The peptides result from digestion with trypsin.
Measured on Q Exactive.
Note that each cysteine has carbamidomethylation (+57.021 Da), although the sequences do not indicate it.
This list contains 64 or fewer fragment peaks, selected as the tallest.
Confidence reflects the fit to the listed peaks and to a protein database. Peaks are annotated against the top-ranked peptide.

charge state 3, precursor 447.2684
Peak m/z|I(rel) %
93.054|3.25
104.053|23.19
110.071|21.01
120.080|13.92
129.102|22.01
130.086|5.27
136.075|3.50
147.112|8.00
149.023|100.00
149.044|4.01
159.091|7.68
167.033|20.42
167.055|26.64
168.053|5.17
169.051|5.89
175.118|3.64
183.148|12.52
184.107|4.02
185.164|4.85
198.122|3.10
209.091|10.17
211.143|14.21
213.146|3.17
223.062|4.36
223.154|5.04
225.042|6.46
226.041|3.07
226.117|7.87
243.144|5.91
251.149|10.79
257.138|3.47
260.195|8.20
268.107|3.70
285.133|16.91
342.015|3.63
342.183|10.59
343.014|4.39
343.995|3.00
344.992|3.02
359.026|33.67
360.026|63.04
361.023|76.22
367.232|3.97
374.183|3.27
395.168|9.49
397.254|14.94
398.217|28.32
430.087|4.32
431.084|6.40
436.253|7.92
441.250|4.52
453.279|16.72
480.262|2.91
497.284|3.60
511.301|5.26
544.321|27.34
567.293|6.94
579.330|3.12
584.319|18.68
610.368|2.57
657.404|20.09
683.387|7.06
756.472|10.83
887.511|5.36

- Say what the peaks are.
  104.053 is imm. M | 110.071 is imm. H | 120.080 is imm. F | 129.102 is y1-H2O+ | 130.086 is y1-NH3+ | 147.112 is y1+ | 226.117 is b2-NH3+ | 243.144 is b2+ | 260.195 is y2+ | 342.183 is int PLM | 397.254 is y3+ | 398.217 is int IFH | 436.253 is b4-NH3+ | 441.250 is int PLMV | 453.279 is b4+ | 497.284 is int VIFH | 511.301 is int IFHL | 544.321 is y4+ | 567.293 is b5-NH3+ | 584.319 is b5+ | 657.404 is y5+ | 683.387 is b6+ | 756.472 is y6+ | 887.511 is y7+

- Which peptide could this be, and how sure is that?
  NKPLMVIFHLK - near certain

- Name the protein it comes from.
  Anterior gradient 2 (AGR2, A0A671U4C8), residues 82 to 92.

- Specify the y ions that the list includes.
  y1, y2, y3, y4, y5, y6 and y7.

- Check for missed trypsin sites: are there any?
  It has none.

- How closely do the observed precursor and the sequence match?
  From the calculated m/z, 447.2688, an error of -0.9 ppm follows.